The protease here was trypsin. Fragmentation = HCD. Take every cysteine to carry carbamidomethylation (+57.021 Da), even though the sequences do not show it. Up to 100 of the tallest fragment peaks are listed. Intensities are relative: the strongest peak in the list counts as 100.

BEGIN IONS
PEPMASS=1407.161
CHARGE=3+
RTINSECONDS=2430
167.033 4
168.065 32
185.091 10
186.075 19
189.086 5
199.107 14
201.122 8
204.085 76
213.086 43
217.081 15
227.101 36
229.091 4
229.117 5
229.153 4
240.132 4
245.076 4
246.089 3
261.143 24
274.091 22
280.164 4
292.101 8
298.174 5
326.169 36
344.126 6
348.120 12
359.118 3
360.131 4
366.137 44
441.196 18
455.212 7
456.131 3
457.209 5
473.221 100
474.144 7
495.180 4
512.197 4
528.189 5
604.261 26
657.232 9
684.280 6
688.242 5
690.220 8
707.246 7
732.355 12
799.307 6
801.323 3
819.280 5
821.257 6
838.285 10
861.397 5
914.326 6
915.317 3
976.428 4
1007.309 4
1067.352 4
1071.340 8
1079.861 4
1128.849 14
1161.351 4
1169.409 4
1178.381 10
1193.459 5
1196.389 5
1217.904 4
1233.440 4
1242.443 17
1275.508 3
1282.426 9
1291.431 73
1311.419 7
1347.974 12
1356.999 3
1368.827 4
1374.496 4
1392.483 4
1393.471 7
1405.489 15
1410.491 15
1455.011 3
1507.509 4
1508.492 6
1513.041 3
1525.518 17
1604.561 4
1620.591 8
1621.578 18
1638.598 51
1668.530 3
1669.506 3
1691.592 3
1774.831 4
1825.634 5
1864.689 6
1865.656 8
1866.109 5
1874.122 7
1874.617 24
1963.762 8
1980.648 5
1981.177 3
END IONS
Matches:
1. GYMMDHMGGDEDADLPEVDGADDDS(ph)QDS(ph)DDEKMPDLE, probable
Mods: phosphorylation on S25 and phosphorylation on S28; Calculated monoisotopic mass: 4218.4408 Da; Bonds covered: 14 of 36; Precursor neutral mass: 4218.461 Da
Peaks accounted for: y4 473.221; y22++ 1291.431; b15 1638.598; PD internal 213.086; PE internal 227.101; DLP internal 326.169; y5 604.261; b33++ iso1 1874.617; y2 261.143; PEVD internal 441.196; b14 1525.518; y22-H3PO4++ 1242.443; b13 1410.491; y24++ 1405.489; DE-CO internal 217.081; PE-CO internal 199.107; y19++ 1128.849; y23++ 1347.974; y6 732.355; y20++ 1178.381; PD-CO internal 185.091; y22-H2O++ 1282.426; b18 1963.762; DL-CO internal 201.122; y18++ 1071.340; y4-H2O 455.212; b33++ 1874.122; b17 1864.689; MPD internal 344.126; DL internal 229.117; y7 861.397; MPDL internal 457.209; p-H3PO4+++ 1374.496; y16++ 1007.309; y19-H3PO4++ 1079.861; b14-H2O 1507.509; y8 976.428; DE internal 245.076; y11-H3PO4 1275.508; GGDE internal 359.118; y13 1668.530; MGG internal 246.089